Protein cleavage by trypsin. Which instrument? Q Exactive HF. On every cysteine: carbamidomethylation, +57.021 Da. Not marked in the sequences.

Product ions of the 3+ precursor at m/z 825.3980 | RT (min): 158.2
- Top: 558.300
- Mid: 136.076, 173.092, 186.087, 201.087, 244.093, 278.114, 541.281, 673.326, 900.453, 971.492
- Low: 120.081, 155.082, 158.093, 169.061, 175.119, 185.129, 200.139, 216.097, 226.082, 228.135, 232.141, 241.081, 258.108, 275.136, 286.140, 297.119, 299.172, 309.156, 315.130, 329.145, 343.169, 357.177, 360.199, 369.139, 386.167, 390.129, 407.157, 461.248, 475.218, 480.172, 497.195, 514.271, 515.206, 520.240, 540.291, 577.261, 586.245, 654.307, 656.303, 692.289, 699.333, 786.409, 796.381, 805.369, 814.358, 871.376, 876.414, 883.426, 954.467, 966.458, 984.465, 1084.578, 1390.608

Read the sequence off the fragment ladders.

Precursor at m/z 825.3980 and 3+, hence neutral mass 2473.172 Da.

y ions, from the C-terminus, starting at water plus a proton (19.018):
y1 175.119: +156.101 = R
y2 232.141: +57.022 = G
y3 360.199: +128.058 = Q
y4 461.248: +101.049 = T
y5 558.300: +97.052 = P
y6 673.326: +115.026 = D
y7 786.409: +113.083 = L/I
y8 900.453: +114.044 = N
y9 971.492: +71.039 = A
y10 1084.578: +113.086 = L/I
Step from the last y ion to MH+: 1389.60 = a stretch that the mass alone does not identify

b series, read from the N-terminus, starting from a proton (1.007):
b2 201.087: +200.080 = a gap that could be A + E
b3 258.108: +57.021 = G
b4 386.167: +128.059 = Q
b5 515.206: +129.039 = E
b6 586.245: +71.039 = A
b7 699.333: +113.088 = L/I
b8 814.358: +115.025 = tentatively D
b9 871.376: +57.018 = G
b10 984.465: +113.089 = L/I
b ion 1390.608: +406.143 = a stretch that the mass alone does not identify

That gives [200.080 Da]GQEAL[115.025 Da]GL[406.143 Da]LANLDPTQGR; these steps do not settle the rest. Mass does not tell L from I, so L stands for either.

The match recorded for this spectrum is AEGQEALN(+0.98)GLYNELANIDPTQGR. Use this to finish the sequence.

AE accounts for the 200.080 gap (calc. 200.080).
N(+0.98) accounts for the 115.025 gap (calc. 115.027).
YNE accounts for the 406.143 gap (calc. 406.149).
Whole peptide: calculated 2473.172 Da, measured 2473.172.

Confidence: near certain
Fragment annotation: 175.119 (y1+ +R); 232.141 (y2+ +G); 360.199 (y3+ +Q); 461.248 (y4+ +T); 558.300 (y5+ +P); 673.326 (y6+ +D); 786.409 (y7+ +I); 900.453 (y8+ +N); 971.492 (y9+ +A); 1084.578 (y10+ +L); 201.087 (b2+ +AE); 258.108 (b3+ +G); 386.167 (b4+ +Q); 515.206 (b5+ +E); 586.245 (b6+ +A); 699.333 (b7+ +L); 814.358 (b8+ +N(+0.98)); 871.376 (b9+ +G); 984.465 (b10+ +L); 1390.608 (b13+ +YNE); 158.093 (y1-NH3+); 343.169 (y3-NH3+); 540.291 (y5-H2O+); 656.303 (y6-NH3+); 883.426 (y8-NH3+); 954.467 (y9-NH3+); 369.139 (b4-NH3+); 497.195 (b5-H2O+); 966.458 (b10-H2O+); 173.092 (a2+); 185.129 (internal AL); 186.087 (internal GQ); 200.139 (internal NI-CO); 216.097 (internal NE-CO); 226.082 (internal NE-H2O); 228.135 (internal NI); 244.093 (internal NE); 278.114 (internal YN); 286.140 (internal LN(+0.98)G); 297.119 (internal EGQ-H2O); 299.172 (internal LAN); 315.130 (internal EGQ); 329.145 (internal QEA); 357.177 (internal NEL); 407.157 (internal YNE); 520.240 (internal LYNE); 136.076 (Imm-Y)